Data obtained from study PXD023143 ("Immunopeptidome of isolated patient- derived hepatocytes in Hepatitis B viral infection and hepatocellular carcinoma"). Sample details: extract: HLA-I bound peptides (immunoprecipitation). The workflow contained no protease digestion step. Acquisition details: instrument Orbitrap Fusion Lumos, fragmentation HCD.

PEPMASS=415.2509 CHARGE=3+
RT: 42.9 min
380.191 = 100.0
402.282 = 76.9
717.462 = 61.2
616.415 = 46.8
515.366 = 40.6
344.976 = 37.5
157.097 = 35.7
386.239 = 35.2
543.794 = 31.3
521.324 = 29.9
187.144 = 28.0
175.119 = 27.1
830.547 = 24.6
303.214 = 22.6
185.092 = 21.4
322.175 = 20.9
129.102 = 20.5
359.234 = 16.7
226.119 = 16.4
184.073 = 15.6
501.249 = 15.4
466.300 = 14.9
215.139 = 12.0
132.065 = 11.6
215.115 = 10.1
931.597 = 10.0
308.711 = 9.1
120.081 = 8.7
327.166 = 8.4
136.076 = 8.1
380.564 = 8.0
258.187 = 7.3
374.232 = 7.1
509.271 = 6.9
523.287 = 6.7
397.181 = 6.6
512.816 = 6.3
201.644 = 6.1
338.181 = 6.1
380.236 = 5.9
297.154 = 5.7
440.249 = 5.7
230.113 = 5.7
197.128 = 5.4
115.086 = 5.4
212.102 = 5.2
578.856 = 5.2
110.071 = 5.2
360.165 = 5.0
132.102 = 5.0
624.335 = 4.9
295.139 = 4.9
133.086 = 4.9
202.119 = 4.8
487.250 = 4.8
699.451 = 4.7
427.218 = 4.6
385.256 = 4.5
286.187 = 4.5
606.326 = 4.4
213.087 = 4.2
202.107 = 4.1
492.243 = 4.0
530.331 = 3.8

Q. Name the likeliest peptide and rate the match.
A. SPQTLTTIVKR
Confidence in the match: 0.99

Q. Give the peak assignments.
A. a2+ = 157.097; y1+ = 175.119; b2+ = 185.092; internal TL-CO = 187.144; internal TL-H2O = 197.128; y3++ = 201.644; internal QT-CO = 202.119; internal QT-H2O = 212.102; internal TL = 215.139; internal PQ = 226.119; internal QT = 230.113; y4++ = 258.187; y2-NH3+ = 286.187; b3-H2O+ = 295.139; y2+ = 303.214; y5++ = 308.711; internal PQT = 327.166; y6++ = 359.234; y3-NH3+ = 385.256; y10+++ = 386.239; y3+ = 402.282; internal PQTL = 440.249; y8++ = 466.300; b5-H2O+ = 509.271; y4+ = 515.366; y9-H2O++ = 521.324; y9++ = 530.331; y10++ = 578.856; y5+ = 616.415; y6-H2O+ = 699.451; y6+ = 717.462; y7+ = 830.547; y8+ = 931.597